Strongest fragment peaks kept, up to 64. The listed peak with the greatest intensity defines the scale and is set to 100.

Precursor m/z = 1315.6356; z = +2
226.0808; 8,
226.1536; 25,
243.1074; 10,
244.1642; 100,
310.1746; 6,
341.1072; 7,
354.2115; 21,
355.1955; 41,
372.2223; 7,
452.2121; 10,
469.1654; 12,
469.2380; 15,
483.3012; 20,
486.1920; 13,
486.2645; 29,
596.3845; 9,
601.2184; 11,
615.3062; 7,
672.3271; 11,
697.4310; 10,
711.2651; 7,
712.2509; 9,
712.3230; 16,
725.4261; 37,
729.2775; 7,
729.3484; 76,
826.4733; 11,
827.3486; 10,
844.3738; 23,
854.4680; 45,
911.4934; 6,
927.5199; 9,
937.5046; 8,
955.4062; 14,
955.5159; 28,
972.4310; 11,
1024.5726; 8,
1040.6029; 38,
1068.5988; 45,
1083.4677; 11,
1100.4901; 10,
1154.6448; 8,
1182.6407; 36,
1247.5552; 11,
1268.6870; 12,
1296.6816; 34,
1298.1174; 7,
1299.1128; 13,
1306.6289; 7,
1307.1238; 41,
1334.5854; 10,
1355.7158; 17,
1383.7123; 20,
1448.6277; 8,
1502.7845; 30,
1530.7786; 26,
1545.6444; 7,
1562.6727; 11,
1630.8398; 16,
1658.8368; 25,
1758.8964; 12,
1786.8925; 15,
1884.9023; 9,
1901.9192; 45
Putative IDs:
1. LVNRLEETINNSFQQDGGENQPK (prob. 0.99)
Modified residues: none
Elemental formula: C110H176N34O41
Calculated mass: 2629.2732 Da
Error: -6.3 ppm
Share of listed intensity explained: 90%
Bonds covered: 18 of 22
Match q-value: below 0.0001
Protein match: Tetratricopeptide repeat protein (Fjoh_0660, A5FM68)
Measured neutral mass: 2629.257 Da
Identified fragments:
244.1642  y2
729.3484  y7
854.4680  b7
1901.9192  b16
1068.5988  b9
1307.1238  precursor-NH3 2+
355.1955  y3-NH3
1040.6029  a9
725.4261  b6
1182.6407  b10
1296.6816  b11
1502.7845  a13
486.2645  y4
955.5159  b8
1530.7786  b13
1658.8368  b14
226.1536  y2-H2O
844.3738  y8
354.2115  y3-H2O
1383.7123  b12
483.3012  b4
1355.7158  a12
1630.8398  a14
712.3230  y7-NH3
1786.8925  b15
469.2380  y4-NH3
955.4062  y9-NH3
1758.8964  a15
1268.6870  a11
826.4733  a7
1083.4677  y10-NH3
672.3271  y6
1247.5552  y11
972.4310  y9
1562.6727  y14
1100.4901  y10
1334.5854  y12
827.3486  y8-NH3
697.4310  a6
243.1074  internal NQ
596.3845  b5
927.5199  a8
1884.9023  b16-NH3
937.5046  b8-H2O
1448.6277  y13
1154.6448  a10
1306.6289  precursor-H2O 2+
372.2223  y3
1545.6444  y14-NH3
615.3062  y5
310.1746  b3-NH3

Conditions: Sample: Flavobacterium johnsoniae UW101. Recorded for this sample: strain: UW101; material: soluble fraction; extract: SDS-PAGE gel bands, trypsin digest. Protein cleavage by trypsin. Acquisition was done on Orbitrap Fusion Lumos.